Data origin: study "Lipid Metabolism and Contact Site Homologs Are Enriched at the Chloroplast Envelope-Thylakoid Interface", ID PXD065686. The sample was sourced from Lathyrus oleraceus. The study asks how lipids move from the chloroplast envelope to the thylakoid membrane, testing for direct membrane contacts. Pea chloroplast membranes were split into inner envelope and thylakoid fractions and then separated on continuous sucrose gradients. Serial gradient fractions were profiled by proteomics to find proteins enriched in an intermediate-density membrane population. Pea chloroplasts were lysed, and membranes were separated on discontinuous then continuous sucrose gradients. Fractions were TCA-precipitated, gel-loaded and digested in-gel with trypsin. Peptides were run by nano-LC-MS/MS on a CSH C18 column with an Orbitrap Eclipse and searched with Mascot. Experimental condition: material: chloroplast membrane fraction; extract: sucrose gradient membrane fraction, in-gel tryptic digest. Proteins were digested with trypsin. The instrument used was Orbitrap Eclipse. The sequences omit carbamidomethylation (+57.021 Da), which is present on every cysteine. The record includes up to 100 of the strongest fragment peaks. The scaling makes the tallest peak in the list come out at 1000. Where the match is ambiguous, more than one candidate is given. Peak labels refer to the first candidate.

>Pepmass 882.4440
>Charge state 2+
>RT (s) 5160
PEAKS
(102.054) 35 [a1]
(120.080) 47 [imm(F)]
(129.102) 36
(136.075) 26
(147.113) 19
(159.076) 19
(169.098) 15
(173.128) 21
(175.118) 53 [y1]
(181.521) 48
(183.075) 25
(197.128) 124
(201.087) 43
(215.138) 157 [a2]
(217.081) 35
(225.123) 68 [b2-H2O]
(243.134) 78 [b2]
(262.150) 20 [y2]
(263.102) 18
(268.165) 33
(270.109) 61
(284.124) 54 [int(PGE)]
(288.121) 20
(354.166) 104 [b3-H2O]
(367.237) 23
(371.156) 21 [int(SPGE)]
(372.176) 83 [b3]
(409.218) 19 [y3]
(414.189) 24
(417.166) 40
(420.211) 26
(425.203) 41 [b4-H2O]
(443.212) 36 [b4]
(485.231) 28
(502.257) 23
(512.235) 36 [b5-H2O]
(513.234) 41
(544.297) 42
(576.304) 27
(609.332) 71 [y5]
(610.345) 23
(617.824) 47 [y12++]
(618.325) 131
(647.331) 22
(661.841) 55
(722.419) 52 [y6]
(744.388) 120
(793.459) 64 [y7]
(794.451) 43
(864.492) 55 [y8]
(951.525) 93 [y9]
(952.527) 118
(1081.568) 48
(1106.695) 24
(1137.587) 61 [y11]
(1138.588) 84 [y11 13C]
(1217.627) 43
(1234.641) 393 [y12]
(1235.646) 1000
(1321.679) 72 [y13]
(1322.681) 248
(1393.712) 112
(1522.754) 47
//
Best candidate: EIEASPGESAALSLFSR - 99%
Modifications: none
Monoisotopic mass: 1762.8737 Da
Precursor error: -0.2 ppm
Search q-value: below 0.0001
Order not fixed by the main ion series: E1-I2, G7-E8, S13-L14